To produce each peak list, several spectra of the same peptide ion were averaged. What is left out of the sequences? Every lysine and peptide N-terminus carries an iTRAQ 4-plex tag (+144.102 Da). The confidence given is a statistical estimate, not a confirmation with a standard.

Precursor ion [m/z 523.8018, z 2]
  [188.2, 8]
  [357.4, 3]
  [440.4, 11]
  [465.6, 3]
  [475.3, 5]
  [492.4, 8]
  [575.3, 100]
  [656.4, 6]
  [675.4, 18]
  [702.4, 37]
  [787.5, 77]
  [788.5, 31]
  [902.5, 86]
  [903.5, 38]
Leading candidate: DLVTELGR (90%)
Elemental formula: C42[13C]3H79N12[15N]O15 | Matched intensity: 58% | Backbone bonds with an ion: 3 of 7 | Order not fixed by the main ion series: L2-V3, T4-E5, L6-R8
Labelled peaks: [(575.3, "y5"), (656.4, "y6-18"), (702.4, "b5"), (787.5, "y7"), (788.5, "y7 isotope")]

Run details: Taxon: Arabidopsis thaliana. Precursors were fragmented using CID. Fragment masses are of low resolution, good to about 0.5 m/z.